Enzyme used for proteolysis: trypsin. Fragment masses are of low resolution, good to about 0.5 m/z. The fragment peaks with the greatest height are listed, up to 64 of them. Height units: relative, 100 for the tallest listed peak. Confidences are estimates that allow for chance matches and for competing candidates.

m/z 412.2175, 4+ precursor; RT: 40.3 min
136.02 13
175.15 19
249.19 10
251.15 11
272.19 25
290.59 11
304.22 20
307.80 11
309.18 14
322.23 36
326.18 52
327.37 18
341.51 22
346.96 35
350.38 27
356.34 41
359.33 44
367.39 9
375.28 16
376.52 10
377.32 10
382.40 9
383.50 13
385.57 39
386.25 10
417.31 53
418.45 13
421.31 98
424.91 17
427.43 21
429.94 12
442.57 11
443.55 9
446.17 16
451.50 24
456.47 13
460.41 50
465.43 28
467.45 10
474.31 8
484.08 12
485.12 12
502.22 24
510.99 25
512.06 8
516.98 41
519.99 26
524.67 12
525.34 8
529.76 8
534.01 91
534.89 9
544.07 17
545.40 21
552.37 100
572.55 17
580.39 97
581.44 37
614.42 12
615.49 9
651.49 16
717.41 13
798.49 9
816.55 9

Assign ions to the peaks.
y1+ = 175.15, y2+ = 304.22, y3+ = 417.31, y4+ = 580.39, y5+ = 717.41, y5++ = 359.33, y6++ = 424.91, y7++ = 460.41, y8++ = 516.98, b3+ = 356.34, b5+ = 614.42, b7+ = 798.49, b8++ = 465.43, b9++ = 534.01, immonium Y = 136.02, y3+ isotope = 418.45

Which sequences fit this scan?
RKAEEIAMHYLER
Conf.: 99%